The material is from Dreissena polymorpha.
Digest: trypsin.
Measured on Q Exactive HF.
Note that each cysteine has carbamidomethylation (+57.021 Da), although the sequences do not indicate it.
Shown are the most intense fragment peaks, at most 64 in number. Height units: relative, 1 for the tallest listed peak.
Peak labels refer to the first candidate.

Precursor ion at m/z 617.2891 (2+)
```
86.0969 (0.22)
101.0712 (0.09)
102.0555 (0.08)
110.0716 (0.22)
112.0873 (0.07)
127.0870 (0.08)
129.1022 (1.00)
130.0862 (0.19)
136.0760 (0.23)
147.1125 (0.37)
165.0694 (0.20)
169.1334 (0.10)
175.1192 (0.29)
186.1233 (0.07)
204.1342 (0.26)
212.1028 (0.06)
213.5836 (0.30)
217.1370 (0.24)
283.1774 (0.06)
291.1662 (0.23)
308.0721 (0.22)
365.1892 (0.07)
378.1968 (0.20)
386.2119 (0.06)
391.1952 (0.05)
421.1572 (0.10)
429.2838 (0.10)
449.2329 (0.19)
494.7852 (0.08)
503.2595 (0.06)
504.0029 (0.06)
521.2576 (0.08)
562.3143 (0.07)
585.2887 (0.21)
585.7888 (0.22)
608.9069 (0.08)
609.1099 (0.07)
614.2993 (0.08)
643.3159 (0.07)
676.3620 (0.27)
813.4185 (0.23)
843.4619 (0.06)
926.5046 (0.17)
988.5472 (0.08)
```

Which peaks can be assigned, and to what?
y1 +K = 147.1125; y2 +G = 204.1342; y3 +S = 291.1662; y4 +S = 378.1968; y5 +A = 449.2329; y6 +I = 562.3143; y7 +N = 676.3620; y8 +H = 813.4185; y9 +L = 926.5046; b2 +M(+15.99)C = 308.0721; b3 +L = 421.1572; y1-H2O = 129.1022; y1-NH3 = 130.0862; y2-H2O = 186.1233; parent-CH4SO++ = 585.2887; immonium L/I = 86.0969; immonium H = 110.0716; parent-CH4SO++ M+1 = 585.7888

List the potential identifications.
M(+15.99)CLHNIASSGK, 0.99

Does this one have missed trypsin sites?
No missed sites.